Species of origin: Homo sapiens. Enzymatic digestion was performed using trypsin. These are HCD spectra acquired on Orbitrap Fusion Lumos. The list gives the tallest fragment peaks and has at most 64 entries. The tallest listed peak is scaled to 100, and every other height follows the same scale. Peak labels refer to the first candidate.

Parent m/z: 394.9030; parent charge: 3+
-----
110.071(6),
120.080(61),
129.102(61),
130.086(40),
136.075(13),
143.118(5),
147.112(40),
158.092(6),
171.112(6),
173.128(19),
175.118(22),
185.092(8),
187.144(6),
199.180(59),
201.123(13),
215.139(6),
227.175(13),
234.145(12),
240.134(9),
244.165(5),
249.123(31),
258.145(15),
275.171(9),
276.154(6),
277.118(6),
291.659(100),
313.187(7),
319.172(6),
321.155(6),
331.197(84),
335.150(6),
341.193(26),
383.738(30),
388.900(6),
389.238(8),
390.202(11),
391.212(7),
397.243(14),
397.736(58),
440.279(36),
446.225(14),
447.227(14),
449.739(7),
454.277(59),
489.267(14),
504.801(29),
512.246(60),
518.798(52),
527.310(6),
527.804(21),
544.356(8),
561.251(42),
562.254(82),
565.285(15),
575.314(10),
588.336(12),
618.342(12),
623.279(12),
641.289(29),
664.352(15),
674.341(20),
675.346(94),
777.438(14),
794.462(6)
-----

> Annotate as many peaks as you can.
147.112 is y1, 276.154 is y2, 389.238 is y3, 234.145 is b4²⁺, 291.659 is b5²⁺, 341.193 is b6²⁺, 794.462 is b7, 397.736 is b7²⁺, 454.277 is b8²⁺, 518.798 is b9²⁺, 129.102 is y1-H2O, 130.086 is y1-NH3, 258.145 is y2-H2O, 565.285 is b5-NH3, 664.352 is b6-NH3, 777.438 is b7-NH3, 388.900 is precursor-H2O³⁺

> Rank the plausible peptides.
GRRPDVILEK [99%]

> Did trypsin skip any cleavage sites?
missed=1; after R2.

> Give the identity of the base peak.
The ion b5²⁺ gives the peak at m/z 291.659; it corresponds to the first 5 residues (GRRPD), charge 2+.